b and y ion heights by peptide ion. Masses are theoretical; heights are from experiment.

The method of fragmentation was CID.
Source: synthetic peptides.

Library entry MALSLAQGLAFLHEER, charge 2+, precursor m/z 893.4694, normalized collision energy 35
- 304.162,17 = y2
- 316.169,4 = b3
- 403.201,7 = b4
- 433.204,22 = y3
- 516.285,5 = b5
- 536.283,3 = y9^2
- 570.263,75 = y4
- 587.322,8 = b6
- 600.312,30 = y10^2
- 635.831,6 = y11^2
- 677.371,1 = b13^2
- 683.347,60 = y5
- 692.373,23 = y12^2
- 715.381,10 = b7
- 741.892,2 = b14^2
- 772.402,11 = b8
- 806.414,3 = b15^2
- 830.416,70 = y6
- 885.486,100 = b9
- 901.453,53 = y7
- 956.523,10 = b10
- 1014.537,22 = y8
- 1071.558,91 = y9
- 1103.592,7 = b11
- 1199.617,48 = y10
- 1216.676,5 = b12
- 1270.654,39 = y11
- 1353.735,7 = b13
- 1383.738,4 = y12
- 1470.770,4 = y13
- 1482.777,5 = b14
- 1583.854,1 = y14
- 1611.820,1 = b15

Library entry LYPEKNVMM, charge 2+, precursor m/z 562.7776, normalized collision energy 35
- 277.155,13 = b2
- 281.099,1 = y2
- 316.176,1 = b5^2
- 373.198,1 = b6^2
- 374.207,1 = b3
- 376.177,1 = y6^2
- 380.167,1 = y3
- 422.732,1 = b7^2
- 424.704,100 = y7^2
- 488.252,6 = b8^2
- 494.210,1 = y4
- 503.250,1 = b4
- 506.236,1 = y8^2
- 622.305,1 = y5
- 631.345,1 = b5
- 745.388,1 = b6
- 751.348,1 = y6
- 844.456,4 = b7
- 848.400,48 = y7
- 975.497,5 = b8
- 1011.464,1 = y8

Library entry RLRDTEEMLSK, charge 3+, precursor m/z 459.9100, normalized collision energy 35
- 147.113,8 = y1
- 174.118,1 = y3^2
- 213.650,5 = b3^2
- 234.145,8 = y2
- 239.638,1 = y4^2
- 270.192,2 = b2
- 271.164,47 = b4^2
- 304.160,1 = y5^2
- 321.688,2 = b5^2
- 347.229,4 = y3
- 368.681,3 = y6^2
- 386.209,9 = b6^2
- 419.205,2 = y7^2
- 426.294,1 = b3
- 450.730,62 = b7^2
- 476.718,4 = y8^2
- 478.269,6 = y4
- 516.251,31 = b8^2
- 541.320,6 = b4
- 554.769,3 = y9^2
- 572.793,70 = b9^2
- 607.312,34 = y5
- 611.311,4 = y10^2
- 616.309,100 = b10^2
- 642.368,1 = b5
- 736.355,1 = y6
- 771.411,1 = b6
- 837.402,9 = y7
- 900.453,1 = b7
- 952.429,1 = y8
- 1031.494,1 = b8
- 1144.578,1 = b9

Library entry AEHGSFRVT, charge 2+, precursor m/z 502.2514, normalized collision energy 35
- 198.087,1 = b4^2
- 201.087,1 = b2
- 219.134,1 = y2
- 261.655,1 = y4^2
- 338.146,8 = b3
- 375.235,3 = y3
- 393.188,21 = b7^2
- 395.167,3 = b4
- 402.212,100 = y7^2
- 442.722,17 = b8^2
- 466.733,3 = y8^2
- 482.199,3 = b5
- 522.303,4 = y4
- 609.336,8 = y5
- 629.268,1 = b6
- 666.357,31 = y6
- 785.369,1 = b7
- 803.416,4 = y7
- 884.437,1 = b8
- 932.458,1 = y8

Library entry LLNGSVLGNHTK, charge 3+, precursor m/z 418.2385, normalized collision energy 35
- 147.113,1 = y1
- 227.175,10 = b2
- 248.160,1 = y2
- 250.135,1 = y4^2
- 278.646,1 = y5^2
- 335.188,2 = y6^2
- 341.218,1 = b3
- 384.722,1 = y7^2
- 385.219,1 = y3
- 398.240,1 = b4
- 428.238,1 = y8^2
- 456.749,5 = y9^2
- 485.272,1 = b5
- 499.262,1 = y4
- 503.277,1 = b10^2
- 513.770,100 = y10^2
- 553.801,1 = b11^2
- 556.284,3 = y5
- 570.312,17 = y11^2
- 584.340,1 = b6
- 669.368,2 = y6
- 697.424,1 = b7
- 754.446,1 = b8
- 768.436,1 = y7
- 855.468,1 = y8
- 868.489,1 = b9
- 912.490,1 = y9

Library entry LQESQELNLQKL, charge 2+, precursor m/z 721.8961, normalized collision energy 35
- 242.150,37 = b2
- 260.197,44 = y2
- 371.193,41 = b3
- 388.255,20 = y3
- 429.258,1 = y7^2
- 458.225,15 = b4
- 493.287,1 = y8^2
- 501.340,44 = y4
- 536.803,1 = y9^2
- 586.283,18 = b5
- 601.325,4 = y10^2
- 615.382,84 = y5
- 656.349,33 = b11^2
- 665.354,25 = y11^2
- 715.326,1 = b6
- 728.466,21 = y6
- 828.410,44 = b7
- 857.509,34 = y7
- 942.453,32 = b8
- 985.568,20 = y8
- 1055.537,45 = b9
- 1072.600,56 = y9
- 1183.595,88 = b10
- 1201.642,100 = y10
- 1311.690,1 = b11
- 1329.701,1 = y11

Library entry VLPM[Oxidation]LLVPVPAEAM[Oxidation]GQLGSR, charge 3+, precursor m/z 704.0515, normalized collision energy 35
- 213.160,2 = b2
- 262.151,6 = y2
- 309.172,1 = y6^2
- 310.213,1 = b3
- 319.172,21 = y3
- 418.208,6 = y8^2
- 432.257,24 = y4
- 457.248,4 = b4
- 518.248,7 = y10^2
- 560.315,7 = y5
- 566.774,100 = y11^2
- 570.332,22 = b5
- 616.309,12 = y12^2
- 617.337,30 = y6
- 664.835,55 = y13^2
- 683.416,85 = b6
- 714.369,52 = y14^2
- 764.372,24 = y7
- 770.911,13 = y15^2
- 782.484,62 = b7
- 827.453,5 = y16^2
- 835.409,18 = y8
- 879.537,6 = b8
- 900.971,2 = y17^2
- 949.497,23 = y18^2
- 964.452,13 = y9
- 978.606,44 = b9
- 1035.489,6 = y10
- 1075.658,1 = b10
- 1132.542,15 = y11
- 1146.696,3 = b11
- 1231.610,2 = y12
- 1275.738,1 = b12
- 1328.663,1 = y13
- 1540.815,1 = y15
- 1653.899,1 = y16

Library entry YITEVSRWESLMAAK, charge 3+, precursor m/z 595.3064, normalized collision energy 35
- 218.150,1 = y2
- 267.159,1 = y5^2
- 277.155,8 = b2
- 289.187,1 = y3
- 375.197,1 = y7^2
- 378.202,2 = b3
- 420.228,1 = y4
- 425.227,2 = b7^2
- 468.236,1 = y8^2
- 507.245,1 = b4
- 518.267,2 = b8^2
- 533.312,2 = y5
- 546.287,4 = y9^2
- 589.803,39 = y10^2
- 606.313,1 = b5
- 620.344,4 = y6
- 639.337,8 = y11^2
- 682.846,1 = b11^2
- 693.345,1 = b6
- 703.858,8 = y12^2
- 748.366,1 = b12^2
- 749.386,2 = y7
- 754.382,100 = y13^2
- 783.885,1 = b13^2
- 810.924,2 = y14^2
- 819.403,2 = b14^2
- 849.446,1 = b7
- 935.466,1 = y8
- 1035.526,1 = b8
- 1091.567,1 = y9
- 1364.684,1 = b11

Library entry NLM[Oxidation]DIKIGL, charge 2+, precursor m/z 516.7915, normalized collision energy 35
- 189.123,12 = y2
- 228.134,24 = b2
- 272.197,1 = y5^2
- 302.207,14 = y3
- 329.710,1 = y6^2
- 366.191,1 = b6^2
- 375.170,12 = b3
- 403.228,15 = y7^2
- 422.733,2 = b7^2
- 430.302,54 = y4
- 451.244,12 = b8^2
- 459.770,41 = y8^2
- 490.197,12 = b4
- 543.386,15 = y5
- 603.281,41 = b5
- 658.413,54 = y6
- 731.376,8 = b6
- 805.449,100 = y7
- 844.460,24 = b7
- 901.481,11 = b8
- 918.533,1 = y8

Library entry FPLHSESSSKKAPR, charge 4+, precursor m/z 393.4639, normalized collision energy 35
- 136.589,1 = y2^2
- 172.108,1 = y3^2
- 175.119,1 = y1
- 200.471,1 = y5^3
- 236.156,2 = y4^2
- 245.128,1 = b2
- 248.139,1 = b4^2
- 258.492,1 = y7^3
- 272.172,1 = y2
- 287.503,1 = y8^3
- 291.655,1 = b5^2
- 300.203,1 = y5^2
- 330.517,1 = y9^3
- 343.209,3 = y3
- 343.719,3 = y6^2
- 358.213,1 = b3
- 359.528,4 = y10^3
- 367.517,1 = b10^3
- 387.235,1 = y7^2
- 399.693,2 = b7^2
- 405.214,7 = y11^3
- 410.216,1 = b11^3
- 430.751,3 = y8^2
- 433.895,1 = b12^3
- 443.209,23 = b8^2
- 466.245,1 = b13^3
- 471.304,2 = y4
- 475.260,100 = y13^3
- 495.271,3 = b4
- 495.272,3 = y9^2
- 538.788,5 = y10^2
- 550.772,1 = b10^2
- 582.303,1 = b5
- 599.399,1 = y5
- 607.318,4 = y11^2
- 614.820,1 = b11^2
- 650.338,1 = b12^2
- 663.860,1 = y12^2
- 686.431,1 = y6
- 711.346,1 = b6
- 712.386,1 = y13^2
- 773.463,1 = y7
- 798.378,1 = b7
- 860.495,1 = y8
- 885.410,1 = b8
- 972.442,1 = b9
- 989.537,1 = y9
- 1076.569,1 = y10

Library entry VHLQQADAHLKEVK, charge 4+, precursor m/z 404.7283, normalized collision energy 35
- 119.071,1 = b2^2
- 147.113,1 = y1
- 168.444,1 = y4^3
- 175.613,1 = b3^2
- 188.116,1 = y3^2
- 237.135,5 = b2
- 239.642,8 = b4^2
- 246.181,7 = y2
- 252.163,1 = y4^2
- 275.504,3 = y7^3
- 303.672,24 = b5^2
- 313.847,2 = y8^3
- 334.170,1 = b9^3
- 337.526,7 = y9^3
- 339.190,15 = b6^2
- 350.219,4 = b3
- 371.865,1 = b10^3
- 377.235,2 = y6^2
- 380.212,10 = y10^3
- 396.704,100 = b7^2
- 412.753,13 = y7^2
- 422.898,1 = y11^3
- 432.222,1 = b8^2
- 457.577,6 = b12^3
- 460.593,4 = y12^3
- 470.267,66 = y8^2
- 478.277,12 = b4
- 490.600,1 = b13^3
- 500.752,4 = b9^2
- 503.319,1 = y4
- 505.785,54 = y9^2
- 506.279,42 = y13^3
- 557.294,1 = b10^2
- 569.814,18 = y10^2
- 606.336,8 = b5
- 616.403,1 = y5
- 621.341,1 = b11^2
- 677.373,1 = b6
- 753.462,1 = y6
- 792.400,1 = b7
- 824.499,1 = y7
- 863.437,1 = b8
- 939.526,1 = y8

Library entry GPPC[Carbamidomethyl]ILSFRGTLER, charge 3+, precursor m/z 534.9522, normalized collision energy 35
- 152.584,1 = y2^2
- 155.081,1 = b2
- 175.119,1 = y1
- 209.126,1 = y3^2
- 252.134,1 = b3
- 288.161,1 = y5^2
- 304.162,1 = y2
- 366.212,1 = y6^2
- 412.165,1 = b4
- 417.246,1 = y3
- 439.746,1 = y7^2
- 514.771,1 = b9^2
- 518.293,1 = y4
- 525.249,3 = b5
- 539.804,1 = y9^2
- 575.315,1 = y5
- 593.805,1 = b11^2
- 596.346,3 = y10^2
- 638.333,2 = b6
- 676.361,7 = y11^2
- 714.869,1 = b13^2
- 724.888,100 = y12^2
- 725.365,100 = b7
- 731.416,1 = y6
- 773.414,1 = y13^2
- 872.433,1 = b8
- 878.484,1 = y7
- 965.516,1 = y8
- 1028.535,1 = b9
- 1085.556,1 = b10
- 1186.604,1 = b11

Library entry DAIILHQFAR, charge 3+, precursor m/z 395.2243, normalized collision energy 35
- 175.119,1 = y1
- 187.071,12 = b2
- 197.116,1 = y3^2
- 246.156,1 = y2
- 261.145,1 = y4^2
- 300.155,12 = b3
- 329.675,5 = y5^2
- 332.195,1 = b6^2
- 386.217,29 = y6^2
- 396.224,1 = b7^2
- 413.239,4 = b4
- 442.759,83 = y7^2
- 469.758,1 = b8^2
- 499.301,100 = y8^2
- 505.277,1 = b9^2
- 521.283,1 = y4
- 526.324,1 = b5
- 534.819,1 = y9^2
- 658.342,1 = y5
- 663.382,1 = b6
- 771.426,1 = y6
- 791.441,1 = b7

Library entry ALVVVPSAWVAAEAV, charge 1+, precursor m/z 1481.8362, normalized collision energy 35
- 482.334,2 = b5
- 737.456,6 = b8
- 745.388,3 = y7
- 903.457,2 = y9
- 923.535,21 = b9
- 1000.510,26 = y10
- 1022.603,34 = b10
- 1093.641,16 = b11
- 1099.578,13 = y11
- 1164.678,29 = b12
- 1198.647,2 = y12
- 1293.720,75 = b13
- 1297.715,1 = y13
- 1364.757,100 = b14